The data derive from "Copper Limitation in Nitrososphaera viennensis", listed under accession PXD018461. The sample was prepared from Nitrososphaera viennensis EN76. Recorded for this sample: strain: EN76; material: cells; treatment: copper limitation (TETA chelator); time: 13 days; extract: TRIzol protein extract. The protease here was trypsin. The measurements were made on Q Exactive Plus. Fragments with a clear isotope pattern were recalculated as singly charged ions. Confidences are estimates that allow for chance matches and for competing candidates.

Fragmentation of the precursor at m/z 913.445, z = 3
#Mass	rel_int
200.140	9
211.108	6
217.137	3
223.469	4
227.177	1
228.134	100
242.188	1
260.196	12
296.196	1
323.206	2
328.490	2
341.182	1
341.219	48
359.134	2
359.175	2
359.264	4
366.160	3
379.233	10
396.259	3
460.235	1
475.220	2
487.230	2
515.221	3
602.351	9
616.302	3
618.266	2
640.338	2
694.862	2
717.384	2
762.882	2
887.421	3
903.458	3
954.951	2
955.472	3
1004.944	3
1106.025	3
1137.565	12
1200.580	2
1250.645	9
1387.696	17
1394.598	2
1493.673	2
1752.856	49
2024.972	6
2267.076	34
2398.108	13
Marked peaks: 260.196 [y2]; 359.264 [y3]; 602.351 [y5]; 717.384 [y6]; 903.458 [y7]; 1137.565 [y9]; 1250.645 [y10]; 1387.696 [y11]; 762.882 [y12²⁺]; 1752.856 [y14]; 2267.076 [y19]; 2398.108 [y20]; 228.134 [b2]; 341.219 [b3]; 242.188 [y2-H2O]; 211.108 [b2-NH3]; 323.206 [b3-H2O]; 200.140 [a2]; 359.134 [GWD internal]; 359.175 [NLM internal]; 366.160 [PMH internal]; 616.302 [PMHHI internal]
Assignment: LNLMGWDGVPMHHISFWDNEVLK
Estimated probability: 99%
Molecular formula: C126H184N32O33S2
Calculated monoisotopic mass: 2737.3145 Da
Bonds covered: 13 of 22
Source protein: Beta-lactamase domain-containing protein (NVIE_007180, A0A060HP33)
Species: Nitrososphaera viennensis
Precursor neutral mass: 2737.313 Da